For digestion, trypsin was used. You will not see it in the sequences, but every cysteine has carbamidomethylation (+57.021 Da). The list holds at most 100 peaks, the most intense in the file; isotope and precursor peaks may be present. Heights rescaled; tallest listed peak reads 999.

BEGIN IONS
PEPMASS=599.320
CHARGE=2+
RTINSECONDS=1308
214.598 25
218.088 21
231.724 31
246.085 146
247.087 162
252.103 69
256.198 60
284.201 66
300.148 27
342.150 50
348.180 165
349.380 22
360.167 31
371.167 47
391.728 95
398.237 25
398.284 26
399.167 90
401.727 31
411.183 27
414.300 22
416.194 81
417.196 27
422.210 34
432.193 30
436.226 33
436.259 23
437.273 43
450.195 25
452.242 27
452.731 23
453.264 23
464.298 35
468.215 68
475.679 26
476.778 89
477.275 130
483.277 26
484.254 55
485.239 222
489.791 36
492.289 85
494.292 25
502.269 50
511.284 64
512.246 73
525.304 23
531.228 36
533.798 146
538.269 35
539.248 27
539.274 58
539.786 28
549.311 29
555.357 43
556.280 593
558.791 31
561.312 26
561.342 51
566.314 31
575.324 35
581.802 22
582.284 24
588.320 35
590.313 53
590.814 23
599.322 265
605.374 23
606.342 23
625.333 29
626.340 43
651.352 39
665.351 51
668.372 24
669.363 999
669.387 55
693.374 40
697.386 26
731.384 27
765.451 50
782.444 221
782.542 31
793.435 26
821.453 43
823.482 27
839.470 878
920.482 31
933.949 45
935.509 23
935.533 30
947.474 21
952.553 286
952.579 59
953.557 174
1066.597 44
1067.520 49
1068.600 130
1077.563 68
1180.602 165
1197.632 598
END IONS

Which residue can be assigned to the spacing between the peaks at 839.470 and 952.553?
The match is leucine or isoleucine (L/I): gap 113.083, residue mass 113.084.

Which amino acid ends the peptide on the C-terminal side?
Lysine, symbol K.

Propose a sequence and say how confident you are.
MNLGIIAHNSK
Estimated confidence: high

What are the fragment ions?
- b_2, 246.085
- b_3-17, 342.150
- y_3, 348.180
- y_7(2+), 391.728
- int(NLGI), 398.237
- b_4-17, 399.167
- b_4, 416.194
- b_4 iso1, 417.196
- int(IAHN), 436.226
- y_4-17, 468.215
- y_9(2+), 476.778
- y_4, 485.239
- b_5-17, 512.246
- y_10(2+), 533.798
- y_5-18, 538.269
- y_5-17, 539.248
- y_5, 556.280
- precursor-18(2+), 590.313
- precursor-18(2+) iso1, 590.814
- precursor(2+), 599.322
- b_6-17, 625.333
- y_6-18, 651.352
- y_6, 669.363
- y_7, 782.444
- y_8-18, 821.453
- y_8, 839.470
- y_9-17, 935.533
- b_9-17, 947.474
- y_9, 952.553
- y_9 iso1, 953.557
- y_10, 1066.597
- precursor, 1197.632

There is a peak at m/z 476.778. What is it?
The peak at m/z 476.778 is y_9(2+): the last 9 residues (LGIIAHNSK), charge 2+.

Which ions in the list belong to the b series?
b2 and b4.